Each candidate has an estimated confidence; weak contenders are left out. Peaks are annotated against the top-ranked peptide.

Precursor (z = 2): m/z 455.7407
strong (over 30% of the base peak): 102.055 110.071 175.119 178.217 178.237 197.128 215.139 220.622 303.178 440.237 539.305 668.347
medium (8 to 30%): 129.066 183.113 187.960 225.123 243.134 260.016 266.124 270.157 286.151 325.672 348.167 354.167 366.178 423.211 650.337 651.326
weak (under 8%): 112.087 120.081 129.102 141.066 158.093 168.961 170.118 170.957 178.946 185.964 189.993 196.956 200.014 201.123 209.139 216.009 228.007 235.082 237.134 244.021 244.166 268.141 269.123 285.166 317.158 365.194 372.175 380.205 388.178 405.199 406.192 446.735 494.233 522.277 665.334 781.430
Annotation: 102.055 -> a1+, 110.071 -> Imm-H, 112.087 -> Imm-R-NH3, 158.093 -> y1-NH3+, 175.119 -> y1+, 209.139 -> internal VH-CO, 215.139 -> a2+, 225.123 -> b2-H2O+, 237.134 -> internal VH, 243.134 -> b2+, 266.124 -> internal HQ, 270.157 -> y4++, 285.166 -> y2-H2O+, 286.151 -> y2-NH3+, 303.178 -> y2+, 325.672 -> y5-H2O++, 348.167 -> internal EVH-H2O, 354.167 -> b3-H2O+, 365.194 -> internal VHQ, 366.178 -> internal EVH, 372.175 -> b3+, 423.211 -> y3-NH3+, 440.237 -> y3+, 446.735 -> precursor-H2O++, 494.233 -> internal EVHQ, 522.277 -> y4-NH3+, 539.305 -> y4+, 650.337 -> y5-H2O+, 651.326 -> y5-NH3+, 668.347 -> y5+, 781.430 -> y6+
Assignment: ELEVHQR
P(correct): 99%
Alternatives: none close
Mods: none | Elemental formula: C38H63N13O13 | Calculated monoisotopic mass: 909.4668 Da | Mass error: +0.0 ppm | Share of listed intensity explained: 68% | Cleavages seen: 6 of 6 | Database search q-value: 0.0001 | Measured neutral mass: 909.467 Da

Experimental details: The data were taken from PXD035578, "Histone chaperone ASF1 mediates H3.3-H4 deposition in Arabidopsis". Organism of origin: Arabidopsis thaliana. Sample details: strain: Col-0; method: IP-MS, 140 min gradient, Orbitrap. Digestion was done with trypsin. Tandem mass spectra were obtained by HCD.